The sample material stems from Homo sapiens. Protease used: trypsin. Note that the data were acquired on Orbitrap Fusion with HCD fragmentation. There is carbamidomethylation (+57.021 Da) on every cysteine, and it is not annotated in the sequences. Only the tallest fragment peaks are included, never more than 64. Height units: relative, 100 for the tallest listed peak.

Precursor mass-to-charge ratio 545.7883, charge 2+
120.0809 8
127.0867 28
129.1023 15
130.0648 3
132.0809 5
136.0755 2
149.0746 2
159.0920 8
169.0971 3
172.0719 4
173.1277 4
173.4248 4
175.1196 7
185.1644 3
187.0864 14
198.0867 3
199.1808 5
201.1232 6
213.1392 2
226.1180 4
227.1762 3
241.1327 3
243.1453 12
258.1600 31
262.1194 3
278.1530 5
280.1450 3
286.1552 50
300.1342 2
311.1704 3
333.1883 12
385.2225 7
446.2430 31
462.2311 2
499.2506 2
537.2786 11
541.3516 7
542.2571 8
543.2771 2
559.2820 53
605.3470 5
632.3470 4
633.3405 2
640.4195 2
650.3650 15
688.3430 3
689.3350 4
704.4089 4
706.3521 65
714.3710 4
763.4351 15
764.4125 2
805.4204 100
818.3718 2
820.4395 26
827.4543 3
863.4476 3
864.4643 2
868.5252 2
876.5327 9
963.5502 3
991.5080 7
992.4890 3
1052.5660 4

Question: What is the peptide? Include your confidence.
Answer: VWVFPEGTR - 0.99

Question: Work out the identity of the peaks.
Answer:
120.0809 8 imm(F)
127.0867 28 none
129.1023 15 none
130.0648 3 none
132.0809 5 none
136.0755 2 none
149.0746 2 none
159.0920 8 imm(W)
169.0971 3 none
172.0719 4 none
173.1277 4 none
173.4248 4 none
175.1196 7 y1
185.1644 3 none
187.0864 14 none
198.0867 3 none
199.1808 5 none
201.1232 6 none
213.1392 2 none
226.1180 4 none
227.1762 3 none
241.1327 3 none
243.1453 12 none
258.1600 31 a2
262.1194 3 none
278.1530 5 none
280.1450 3 y5++
286.1552 50 b2
300.1342 2 none
311.1704 3 none
333.1883 12 y3
385.2225 7 b3
446.2430 31 none
462.2311 2 y4
499.2506 2 none
537.2786 11 precursor-NH3++
541.3516 7 none
542.2571 8 y5-NH3
543.2771 2 none
559.2820 53 y5
605.3470 5 none
632.3470 4 none
633.3405 2 none
640.4195 2 none
650.3650 15 none
688.3430 3 y6-H2O
689.3350 4 none
704.4089 4 none
706.3521 65 y6
714.3710 4 none
763.4351 15 none
764.4125 2 none
805.4204 100 y7
818.3718 2 none
820.4395 26 none
827.4543 3 none
863.4476 3 none
864.4643 2 none
868.5252 2 none
876.5327 9 none
963.5502 3 none
991.5080 7 y8
992.4890 3 none
1052.5660 4 none

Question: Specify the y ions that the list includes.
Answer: y1, y3, y4, y5, y6, y7 and y8.

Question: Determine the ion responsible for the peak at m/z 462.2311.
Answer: The peak at m/z 462.2311 is y4: the last 4 residues (EGTR), charge 1+.